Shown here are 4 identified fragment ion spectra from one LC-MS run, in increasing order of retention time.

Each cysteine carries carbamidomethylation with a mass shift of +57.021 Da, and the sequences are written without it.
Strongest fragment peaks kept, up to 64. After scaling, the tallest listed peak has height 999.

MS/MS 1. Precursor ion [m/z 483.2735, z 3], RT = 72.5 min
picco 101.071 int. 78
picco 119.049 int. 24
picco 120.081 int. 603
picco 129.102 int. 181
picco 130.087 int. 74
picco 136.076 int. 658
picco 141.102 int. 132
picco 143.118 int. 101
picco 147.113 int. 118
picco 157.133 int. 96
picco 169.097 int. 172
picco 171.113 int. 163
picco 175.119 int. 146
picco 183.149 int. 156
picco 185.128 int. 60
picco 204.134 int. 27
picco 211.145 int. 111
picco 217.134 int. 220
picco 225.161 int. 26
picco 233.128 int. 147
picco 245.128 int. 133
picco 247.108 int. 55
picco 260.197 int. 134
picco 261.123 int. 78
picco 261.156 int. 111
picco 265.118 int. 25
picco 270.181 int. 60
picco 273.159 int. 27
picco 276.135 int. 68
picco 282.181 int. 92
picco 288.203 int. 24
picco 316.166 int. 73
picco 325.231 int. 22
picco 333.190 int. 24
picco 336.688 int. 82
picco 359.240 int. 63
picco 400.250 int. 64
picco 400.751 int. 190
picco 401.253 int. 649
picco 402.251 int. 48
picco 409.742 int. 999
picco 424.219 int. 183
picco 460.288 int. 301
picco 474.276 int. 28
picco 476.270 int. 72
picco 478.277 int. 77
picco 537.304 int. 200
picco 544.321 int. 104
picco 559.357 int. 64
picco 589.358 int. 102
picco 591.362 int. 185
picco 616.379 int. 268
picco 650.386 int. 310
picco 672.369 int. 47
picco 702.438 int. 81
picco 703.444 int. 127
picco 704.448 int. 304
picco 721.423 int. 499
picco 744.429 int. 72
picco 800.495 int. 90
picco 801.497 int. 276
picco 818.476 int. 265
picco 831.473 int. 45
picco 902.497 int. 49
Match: VAVFQASQGVTALR isolated at M+1 (prob. 99%)
Theoretical neutral mass: 1445.7991 Da
Backbone bonds with an ion: 11 of 13
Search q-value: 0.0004
Observed mass: 1446.799 Da (M+1 peak)
What each peak is:
picco 101.071 int. 78 Q immonium
picco 119.049 int. 24 ?
picco 120.081 int. 603 F immonium
picco 129.102 int. 181 ?
picco 130.087 int. 74 ?
picco 136.076 int. 658 ?
picco 141.102 int. 132 ?
picco 143.118 int. 101 a2
picco 147.113 int. 118 ?
picco 157.133 int. 96 ?
picco 169.097 int. 172 ?
picco 171.113 int. 163 b2
picco 175.119 int. 146 y1
picco 183.149 int. 156 ?
picco 185.128 int. 60 ?
picco 204.134 int. 27 ?
picco 211.145 int. 111 ?
picco 217.134 int. 220 ?
picco 225.161 int. 26 ?
picco 233.128 int. 147 ?
picco 245.128 int. 133 ?
picco 247.108 int. 55 ?
picco 260.197 int. 134 ?
picco 261.123 int. 78 ?
picco 261.156 int. 111 ?
picco 265.118 int. 25 ?
picco 270.181 int. 60 b3
picco 273.159 int. 27 ?
picco 276.135 int. 68 ?
picco 282.181 int. 92 ?
picco 288.203 int. 24 y2
picco 316.166 int. 73 ?
picco 325.231 int. 22 ?
picco 333.190 int. 24 ?
picco 336.688 int. 82 ?
picco 359.240 int. 63 y3
picco 400.250 int. 64 ?
picco 400.751 int. 190 ?
picco 401.253 int. 649 ?
picco 402.251 int. 48 ?
picco 409.742 int. 999 ?
picco 424.219 int. 183 ?
picco 460.288 int. 301 y4
picco 474.276 int. 28 ?
picco 476.270 int. 72 ?
picco 478.277 int. 77 ?
picco 537.304 int. 200 ?
picco 544.321 int. 104 ?
picco 559.357 int. 64 y5
picco 589.358 int. 102 ?
picco 591.362 int. 185 ?
picco 616.379 int. 268 y6
picco 650.386 int. 310 ?
picco 672.369 int. 47 ?
picco 702.438 int. 81 ?
picco 703.444 int. 127 ?
picco 704.448 int. 304 ?
picco 721.423 int. 499 ?
picco 744.429 int. 72 y7
picco 800.495 int. 90 ?
picco 801.497 int. 276 ?
picco 818.476 int. 265 ?
picco 831.473 int. 45 y8
picco 902.497 int. 49 y9

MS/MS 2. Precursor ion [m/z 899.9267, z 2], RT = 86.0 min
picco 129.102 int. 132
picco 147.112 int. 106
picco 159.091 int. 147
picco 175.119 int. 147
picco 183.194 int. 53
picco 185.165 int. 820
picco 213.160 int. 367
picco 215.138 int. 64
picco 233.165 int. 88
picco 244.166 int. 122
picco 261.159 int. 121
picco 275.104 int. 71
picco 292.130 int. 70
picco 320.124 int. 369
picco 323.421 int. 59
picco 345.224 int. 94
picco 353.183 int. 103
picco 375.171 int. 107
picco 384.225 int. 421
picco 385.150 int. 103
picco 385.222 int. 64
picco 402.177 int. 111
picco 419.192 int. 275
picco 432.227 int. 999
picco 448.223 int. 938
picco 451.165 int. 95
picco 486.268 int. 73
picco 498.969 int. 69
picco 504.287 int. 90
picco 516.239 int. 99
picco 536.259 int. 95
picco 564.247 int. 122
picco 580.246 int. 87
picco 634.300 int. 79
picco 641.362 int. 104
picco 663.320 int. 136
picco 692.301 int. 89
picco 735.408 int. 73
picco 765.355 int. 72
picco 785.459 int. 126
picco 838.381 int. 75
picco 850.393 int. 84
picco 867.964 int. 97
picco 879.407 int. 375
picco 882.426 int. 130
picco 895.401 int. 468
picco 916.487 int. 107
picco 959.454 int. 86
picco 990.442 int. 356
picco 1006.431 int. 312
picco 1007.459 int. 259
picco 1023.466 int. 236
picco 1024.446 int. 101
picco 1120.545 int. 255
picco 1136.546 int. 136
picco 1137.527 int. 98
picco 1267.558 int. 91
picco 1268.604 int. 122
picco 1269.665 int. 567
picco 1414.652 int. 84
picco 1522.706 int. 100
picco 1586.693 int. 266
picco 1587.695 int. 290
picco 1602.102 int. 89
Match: VIN[Deamidated]GFMIQGGGFEPGM[Oxidation]K (prob. 85%)
Theoretical neutral mass: 1797.8430 Da
Backbone bonds with an ion: 10 of 16
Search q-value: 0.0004
Observed mass: 1797.839 Da
What each peak is:
picco 129.102 int. 132 y1-H2O
picco 147.112 int. 106 y1
picco 159.091 int. 147 ?
picco 175.119 int. 147 ?
picco 183.194 int. 53 ?
picco 185.165 int. 820 a2
picco 213.160 int. 367 b2
picco 215.138 int. 64 ?
picco 233.165 int. 88 ?
picco 244.166 int. 122 ?
picco 261.159 int. 121 ?
picco 275.104 int. 71 ?
picco 292.130 int. 70 ?
picco 320.124 int. 369 N[Deamidated]GF internal
picco 323.421 int. 59 ?
picco 345.224 int. 94 ?
picco 353.183 int. 103 ?
picco 375.171 int. 107 ?
picco 384.225 int. 421 y4-CH4SO
picco 385.150 int. 103 ?
picco 385.222 int. 64 ?
picco 402.177 int. 111 ?
picco 419.192 int. 275 ?
picco 432.227 int. 999 ?
picco 448.223 int. 938 y4
picco 451.165 int. 95 N[Deamidated]GFM internal
picco 486.268 int. 73 ?
picco 498.969 int. 69 ?
picco 504.287 int. 90 ?
picco 516.239 int. 99 ?
picco 536.259 int. 95 ?
picco 564.247 int. 122 ?
picco 580.246 int. 87 ?
picco 634.300 int. 79 y12 2+
picco 641.362 int. 104 ?
picco 663.320 int. 136 b6
picco 692.301 int. 89 ?
picco 735.408 int. 73 ?
picco 765.355 int. 72 ?
picco 785.459 int. 126 ?
picco 838.381 int. 75 y8
picco 850.393 int. 84 y16 2+
picco 867.964 int. 97 ?
picco 879.407 int. 375 ?
picco 882.426 int. 130 ?
picco 895.401 int. 468 y9
picco 916.487 int. 107 ?
picco 959.454 int. 86 y10-CH4SO
picco 990.442 int. 356 ?
picco 1006.431 int. 312 y10-NH3
picco 1007.459 int. 259 ?
picco 1023.466 int. 236 y10
picco 1024.446 int. 101 ?
picco 1120.545 int. 255 ?
picco 1136.546 int. 136 y11
picco 1137.527 int. 98 ?
picco 1267.558 int. 91 y12
picco 1268.604 int. 122 ?
picco 1269.665 int. 567 ?
picco 1414.652 int. 84 y13
picco 1522.706 int. 100 y15-CH4SO
picco 1586.693 int. 266 y15
picco 1587.695 int. 290 y15 isotope
picco 1602.102 int. 89 ?

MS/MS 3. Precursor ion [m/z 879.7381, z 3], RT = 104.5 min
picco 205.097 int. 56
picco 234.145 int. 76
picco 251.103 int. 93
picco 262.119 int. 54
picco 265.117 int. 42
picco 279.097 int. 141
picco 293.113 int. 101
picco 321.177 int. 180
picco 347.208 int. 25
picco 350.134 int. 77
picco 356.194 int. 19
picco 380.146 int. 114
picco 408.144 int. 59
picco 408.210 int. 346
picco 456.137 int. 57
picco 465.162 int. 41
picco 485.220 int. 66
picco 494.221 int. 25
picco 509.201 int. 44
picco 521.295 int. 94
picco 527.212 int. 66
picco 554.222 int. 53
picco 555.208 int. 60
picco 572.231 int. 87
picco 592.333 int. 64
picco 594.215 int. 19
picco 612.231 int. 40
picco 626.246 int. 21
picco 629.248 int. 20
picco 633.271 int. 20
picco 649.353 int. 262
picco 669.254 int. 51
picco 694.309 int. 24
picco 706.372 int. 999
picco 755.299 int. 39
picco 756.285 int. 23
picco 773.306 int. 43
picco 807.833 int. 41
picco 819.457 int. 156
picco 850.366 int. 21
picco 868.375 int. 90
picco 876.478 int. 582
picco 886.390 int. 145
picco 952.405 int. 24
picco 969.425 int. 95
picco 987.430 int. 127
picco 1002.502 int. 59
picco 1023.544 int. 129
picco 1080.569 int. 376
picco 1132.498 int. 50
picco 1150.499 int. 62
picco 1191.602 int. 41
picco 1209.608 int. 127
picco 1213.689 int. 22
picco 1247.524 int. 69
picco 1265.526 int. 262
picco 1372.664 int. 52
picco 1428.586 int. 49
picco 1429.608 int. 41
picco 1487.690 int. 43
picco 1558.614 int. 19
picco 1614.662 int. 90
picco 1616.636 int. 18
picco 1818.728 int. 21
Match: QN[Deamidated]GDGVGGSITYDYEGFGIGGAISSSK (prob. 99%)
Theoretical neutral mass: 2636.1878 Da
Backbone bonds with an ion: 19 of 26
Observed mass: 2636.192 Da
What each peak is:
picco 205.097 int. 56 GF internal
picco 234.145 int. 76 y2
picco 251.103 int. 93 YD-CO internal
picco 262.119 int. 54 GFG internal
picco 265.117 int. 42 TY internal
picco 279.097 int. 141 YD internal
picco 293.113 int. 101 YE internal
picco 321.177 int. 180 y3
picco 347.208 int. 25 ?
picco 350.134 int. 77 YEG internal
picco 356.194 int. 19 ?
picco 380.146 int. 114 TYD internal
picco 408.144 int. 59 ?
picco 408.210 int. 346 y4
picco 456.137 int. 57 b5-NH3
picco 465.162 int. 41 DYEG internal
picco 485.220 int. 66 ?
picco 494.221 int. 25 ?
picco 509.201 int. 44 ?
picco 521.295 int. 94 y5
picco 527.212 int. 66 ?
picco 554.222 int. 53 b6-H2O
picco 555.208 int. 60 b6-NH3
picco 572.231 int. 87 b6
picco 592.333 int. 64 y6
picco 594.215 int. 19 ?
picco 612.231 int. 40 b7-NH3
picco 626.246 int. 21 ?
picco 629.248 int. 20 b7
picco 633.271 int. 20 ?
picco 649.353 int. 262 y7
picco 669.254 int. 51 b8-NH3
picco 694.309 int. 24 ?
picco 706.372 int. 999 y8
picco 755.299 int. 39 b9-H2O
picco 756.285 int. 23 b9-NH3
picco 773.306 int. 43 b9
picco 807.833 int. 41 ?
picco 819.457 int. 156 y9
picco 850.366 int. 21 ?
picco 868.375 int. 90 b10-H2O
picco 876.478 int. 582 y10
picco 886.390 int. 145 b10
picco 952.405 int. 24 ?
picco 969.425 int. 95 b11-H2O
picco 987.430 int. 127 b11
picco 1002.502 int. 59 ?
picco 1023.544 int. 129 y11
picco 1080.569 int. 376 y12
picco 1132.498 int. 50 b12-H2O
picco 1150.499 int. 62 b12
picco 1191.602 int. 41 y13-H2O
picco 1209.608 int. 127 y13
picco 1213.689 int. 22 ?
picco 1247.524 int. 69 b13-H2O
picco 1265.526 int. 262 b13
picco 1372.664 int. 52 y14
picco 1428.586 int. 49 b14
picco 1429.608 int. 41 ?
picco 1487.690 int. 43 y15
picco 1558.614 int. 19 ?
picco 1614.662 int. 90 b16
picco 1616.636 int. 18 ?
picco 1818.728 int. 21 b18

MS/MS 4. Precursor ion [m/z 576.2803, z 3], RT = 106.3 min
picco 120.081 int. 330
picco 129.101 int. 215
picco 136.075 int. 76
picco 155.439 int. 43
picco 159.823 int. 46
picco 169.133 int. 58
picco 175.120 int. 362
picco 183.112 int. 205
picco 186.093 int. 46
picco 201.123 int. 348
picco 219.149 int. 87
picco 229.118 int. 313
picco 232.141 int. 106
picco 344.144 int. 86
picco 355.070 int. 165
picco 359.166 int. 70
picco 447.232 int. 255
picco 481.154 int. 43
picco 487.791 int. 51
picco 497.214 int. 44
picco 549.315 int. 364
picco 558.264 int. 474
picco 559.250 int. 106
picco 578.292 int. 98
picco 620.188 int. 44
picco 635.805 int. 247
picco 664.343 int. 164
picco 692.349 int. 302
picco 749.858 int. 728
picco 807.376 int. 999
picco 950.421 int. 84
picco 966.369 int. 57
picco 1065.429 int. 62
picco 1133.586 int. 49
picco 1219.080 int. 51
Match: IDDIDLNLEDFVQR with a sodium ion in place of a proton (+21.982 Da) (unlocalised) (prob. 90%)
Observed mass: 1725.819 Da
What each peak is:
picco 120.081 int. 330 F immonium
picco 129.101 int. 215 ?
picco 136.075 int. 76 ?
picco 155.439 int. 43 ?
picco 159.823 int. 46 ?
picco 169.133 int. 58 ?
picco 175.120 int. 362 y1
picco 183.112 int. 205 ?
picco 186.093 int. 46 ?
picco 201.123 int. 348 a2
picco 219.149 int. 87 ?
picco 229.118 int. 313 b2
picco 232.141 int. 106 ?
picco 344.144 int. 86 b3
picco 355.070 int. 165 ?
picco 359.166 int. 70 ?
picco 447.232 int. 255 ?
picco 481.154 int. 43 ?
picco 487.791 int. 51 ?
picco 497.214 int. 44 ?
picco 549.315 int. 364 y4
picco 558.264 int. 474 ?
picco 559.250 int. 106 ?
picco 578.292 int. 98 y9 2+
picco 620.188 int. 44 ?
picco 635.805 int. 247 y10 2+
picco 664.343 int. 164 y5
picco 692.349 int. 302 y11 2+
picco 749.858 int. 728 y12 2+
picco 807.376 int. 999 y13 2+
picco 950.421 int. 84 ?
picco 966.369 int. 57 ?
picco 1065.429 int. 62 ?
picco 1133.586 int. 49 ?
picco 1219.080 int. 51 ?

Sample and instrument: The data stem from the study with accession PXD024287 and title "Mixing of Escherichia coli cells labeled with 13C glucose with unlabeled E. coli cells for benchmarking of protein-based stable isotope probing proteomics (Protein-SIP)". The sample was obtained from Escherichia coli. Benchmark for protein-based stable isotope probing (Protein-SIP) algorithms. Escherichia coli was grown to near-complete labeling on M9 glucose in which 1% or 10% of the glucose was single-carbon (13C2) or fully labeled (13C1-6) 13C glucose, in triplicate cultures. Labeled cells were then mixed with unlabeled cells at fixed ratios (50% to 99% unlabeled) to test quantification of partial labeling. SDT lysis at 95 °C, FASP tryptic digestion; 400 ng peptides on a C18 precolumn and 50 cm PepMap C18 EASY-Spray column, 140 min gradient, Q Exactive Plus, MS1 resolution 70,000. Sample details: strain: K-12; material: cell pellet; medium: M9 minimal medium with glucose. Digestion was done with trypsin. Which instrument and fragmentation? Q Exactive Plus and HCD.